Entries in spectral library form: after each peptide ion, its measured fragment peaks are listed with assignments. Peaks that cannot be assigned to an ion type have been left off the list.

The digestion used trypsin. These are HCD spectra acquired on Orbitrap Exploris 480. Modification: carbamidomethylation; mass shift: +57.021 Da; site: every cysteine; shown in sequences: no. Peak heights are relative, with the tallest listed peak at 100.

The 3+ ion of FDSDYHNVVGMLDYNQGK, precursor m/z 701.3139
1) 110.0712 <15> (H immonium)
2) 120.0807 <100> (F immonium)
3) 129.1022 <7> (y1-H2O)
4) 136.0756 <13> (Y immonium)
5) 147.1128 <4> (y1)
6) 161.0742 <5> (int GM-CO)
7) 186.1236 <4> (y2-H2O)
8) 189.0694 <5> (int GM)
9) 204.1344 <9> (y2)
10) 235.1080 <21> (a2)
11) 243.1088 <5> (int NQ)
12) 252.1096 <4> (int HN)
13) 263.1031 <22> (b2)
14) 301.1316 <4> (int YH)
15) 314.1830 <6> (y3-H2O)
16) 315.1666 <11> (y3-NH3)
17) 332.1931 <10> (y3)
18) 415.1718 <4> (int YHN)
19) 429.2101 <7> (y4-NH3)
20) 440.1671 <10> (b7²⁺)
21) 446.2357 <18> (y4)
22) 503.1888 <6> (int SDYH)
23) 592.2744 <4> (y5-NH3)
24) 609.2991 <27> (y5)
25) 707.2999 <4> (y6-NH3)
26) 724.3257 <39> (y6)
27) 765.2827 <7> (b6)
28) 820.3878 <4> (y7-NH3)
29) 837.4098 <24> (y7)
30) 879.3254 <22> (b7)
31) 950.3981 <6> (a8)
32) 968.4483 <5> (y8)
33) 978.3945 <22> (b8)
34) 1008.4470 <4> (y9-NH3)
35) 1025.4713 <34> (y9)
36) 1124.5405 <10> (y10)
37) 1134.4841 <16> (b10)
38) 1265.5234 <4> (b11)
39) 1337.6531 <4> (y12)
Confidence in the match: 99%

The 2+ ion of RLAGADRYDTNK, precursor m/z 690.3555
1) 129.1023 <10> (y1-H2O)
2) 136.0764 <3> (Y immonium)
3) 147.1135 <3> (y1)
4) 261.1570 <3> (y2)
5) 362.2035 <5> (y3)
6) 370.7120 <3> (b7²⁺)
7) 501.2443 <4> (b9-NH3²⁺)
8) 509.7568 <65> (b9²⁺)
9) 555.7617 <2> (y10²⁺)
10) 560.2814 <4> (b10²⁺)
11) 567.2863 <3> (b6-NH3)
12) 584.3149 <23> (b6)
13) 608.7890 <3> (b11-NH3²⁺)
14) 617.3019 <12> (b11²⁺)
15) 681.3491 <49> (parent-H2O²⁺)
16) 681.8441 <100> (parent-NH3²⁺)
17) 723.3890 <3> (b7-NH3)
18) 796.3942 <16> (y6)
19) 1001.4810 <5> (b9-NH3)
20) 1110.5166 <4> (y10)
21) 1205.5934 <7> (y11-H2O)
22) 1223.6039 <8> (y11)
Confidence in the match: 99%

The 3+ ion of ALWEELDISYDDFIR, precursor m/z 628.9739
1) 120.0807 <48> (F immonium)
2) 136.0756 <100> (Y immonium)
3) 157.1335 <38> (a2)
4) 159.0916 <27> (W immonium)
5) 175.1191 <24> (y1)
6) 185.1284 <25> (b2)
7) 435.2723 <15> (y3)
8) 445.1724 <7> (int WEE)
9) 550.2980 <10> (y4)
10) 665.3245 <24> (y5)
11) 828.3915 <15> (y6)
12) 915.4200 <23> (y7)
13) 1028.5129 <7> (y8)
Confidence in the match: 99%

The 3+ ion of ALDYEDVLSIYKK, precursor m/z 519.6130
1) 129.1022 <31> (y1-H2O)
2) 130.0864 <6> (y1-NH3)
3) 136.0756 <36> (Y immonium)
4) 147.1125 <11> (y1)
5) 157.1335 <100> (a2)
6) 173.1284 <7> (int LS-CO)
7) 185.1285 <23> (b2)
8) 187.1080 <3> (int DV-CO)
9) 201.1235 <9> (int LS)
10) 215.1029 <3> (int DV)
11) 229.1187 <6> (int LD)
12) 245.0773 <5> (int ED)
13) 251.1030 <89> (int DY-CO)
14) 257.1978 <3> (y2-H2O)
15) 265.1191 <6> (int YE-CO)
16) 275.2079 <15> (y2)
17) 279.0979 <27> (int DY)
18) 292.1662 <18> (int YK)
19) 293.1136 <8> (int YE)
20) 300.1562 <8> (b3)
21) 344.1453 <4> (int EDV)
22) 390.1298 <3> (int DYE-H2O)
23) 408.1403 <19> (int DYE)
24) 415.2186 <2> (int DVLS)
25) 438.2709 <25> (y3)
26) 507.2095 <2> (int YEDV)
27) 523.1668 <17> (int DYED)
28) 538.8033 <5> (y9-H2O²⁺)
29) 547.8088 <4> (y9²⁺)
30) 551.3554 <8> (y4)
31) 629.3398 <5> (y10²⁺)
32) 638.3866 <38> (y5)
33) 686.8533 <6> (y11²⁺)
34) 733.4619 <2> (y6-H2O)
35) 751.4709 <32> (y6)
36) 850.5384 <14> (y7)
37) 965.5659 <30> (y8)
38) 1076.5905 <2> (y9-H2O)
39) 1094.6084 <25> (y9)
Confidence in the match: 99%

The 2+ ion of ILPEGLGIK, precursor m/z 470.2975
1) 129.1022 <14> (y1-H2O)
2) 130.0862 <5> (y1-NH3)
3) 147.1127 <11> (y1)
4) 171.1128 <5> (int GL)
5) 199.1077 <10> (int PE-CO)
6) 199.1805 <100> (a2)
7) 227.1029 <7> (int PE)
8) 227.1757 <30> (b2)
9) 284.1245 <9> (int PEG)
10) 300.1921 <7> (y3-NH3)
11) 317.2185 <10> (y3)
12) 357.2132 <58> (y7²⁺)
13) 397.2080 <5> (int LPEG)
14) 430.3038 <4> (y4)
15) 454.2295 <11> (int PEGLG)
16) 487.3238 <27> (y5)
17) 567.3135 <10> (int PEGLGI)
18) 598.3576 <4> (y6-H2O)
19) 616.3671 <23> (y6)
20) 695.4108 <4> (y7-H2O)
21) 713.4185 <87> (y7)
22) 826.4997 <3> (y8)
Confidence in the match: 99%

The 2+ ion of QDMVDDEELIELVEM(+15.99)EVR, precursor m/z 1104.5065
1) 175.1189 <47> (y1)
2) 226.0824 <20> (b2-H2O)
3) 227.0666 <14> (b2-NH3)
4) 244.0932 <95> (b2)
5) 274.1878 <27> (y2)
6) 330.1300 <13> (int VDD)
7) 357.1225 <20> (b3-H2O)
8) 358.1063 <35> (b3-NH3)
9) 360.1038 <13> (int DDE)
10) 375.1333 <99> (b3)
11) 403.2299 <12> (y3)
12) 456.1920 <19> (b4-H2O)
13) 457.1739 <41> (b4-NH3)
14) 474.2010 <20> (b4)
15) 486.2632 <16> (y4-CH4SO)
16) 489.1465 <22> (int DDEE)
17) 550.2656 <21> (y4)
18) 571.2167 <23> (b5-H2O)
19) 572.2017 <18> (b5-NH3)
20) 615.3102 <27> (y5-CH4SO)
21) 679.3069 <54> (y5)
22) 686.2438 <19> (b6-H2O)
23) 687.2315 <20> (b6-NH3)
24) 714.3788 <29> (y6-CH4SO)
25) 778.3758 <42> (y6)
26) 816.2744 <19> (b7-NH3)
27) 827.4626 <36> (y7-CH4SO)
28) 891.4612 <50> (y7)
29) 945.3163 <19> (b8-NH3)
30) 956.5036 <73> (y8-CH4SO)
31) 1020.5018 <100> (y8)
32) 1069.5886 <51> (y9-CH4SO)
33) 1075.4222 <12> (b9)
34) 1095.5011 <15> (parent-H2O²⁺)
35) 1133.5876 <71> (y9)
36) 1182.6721 <40> (y10-CH4SO)
37) 1246.6718 <38> (y10)
38) 1375.7109 <36> (y11)
39) 1440.7592 <17> (y12-CH4SO)
40) 1504.7565 <17> (y12)
41) 1555.7777 <18> (y13-CH4SO)
42) 1619.7817 <15> (y13)
43) 1670.8127 <32> (y14-CH4SO)
44) 1734.8069 <33> (y14)
Confidence in the match: 99%